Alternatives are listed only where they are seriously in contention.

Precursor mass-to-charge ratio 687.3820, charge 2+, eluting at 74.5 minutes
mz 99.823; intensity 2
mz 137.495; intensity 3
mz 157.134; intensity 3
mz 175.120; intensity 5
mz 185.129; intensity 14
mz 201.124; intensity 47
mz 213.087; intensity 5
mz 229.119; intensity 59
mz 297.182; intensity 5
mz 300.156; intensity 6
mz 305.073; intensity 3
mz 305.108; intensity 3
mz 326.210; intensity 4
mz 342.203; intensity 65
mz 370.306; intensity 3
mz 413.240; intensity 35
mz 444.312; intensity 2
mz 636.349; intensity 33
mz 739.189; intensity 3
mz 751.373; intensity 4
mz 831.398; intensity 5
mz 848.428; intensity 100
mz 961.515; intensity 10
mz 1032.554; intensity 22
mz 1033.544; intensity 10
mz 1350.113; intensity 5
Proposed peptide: DIIAIPDLNSFR
ID confidence: 90%
Modifications: none | Calculated mass: 1372.7351 Da | Precursor mass error: +10.5 ppm | Intensity explained: 89% | Cleavages seen: 7 of 11 | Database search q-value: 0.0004 | Species: Sordaria macrospora | Order not fixed by the main ion series: D1-I2, L8-F11
Annotated peaks:
157.134: int IA-CO
175.120: y1
185.129: int IA
201.124: a2
213.087: int PD
229.119: b2
342.203: b3
413.240: b4
636.349: y5
751.373: y6
831.398: y7-NH3
848.428: y7
961.515: y8
1032.554: y9

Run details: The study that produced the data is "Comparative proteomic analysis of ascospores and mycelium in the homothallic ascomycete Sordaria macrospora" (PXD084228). Taxon: Sordaria macrospora. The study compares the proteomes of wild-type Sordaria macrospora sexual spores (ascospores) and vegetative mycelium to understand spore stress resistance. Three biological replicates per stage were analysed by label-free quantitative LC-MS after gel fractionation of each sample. Recorded for this sample: genotype: wild type; medium: SWG medium. Protease: trypsin. These are HCD spectra acquired on Q Exactive HF.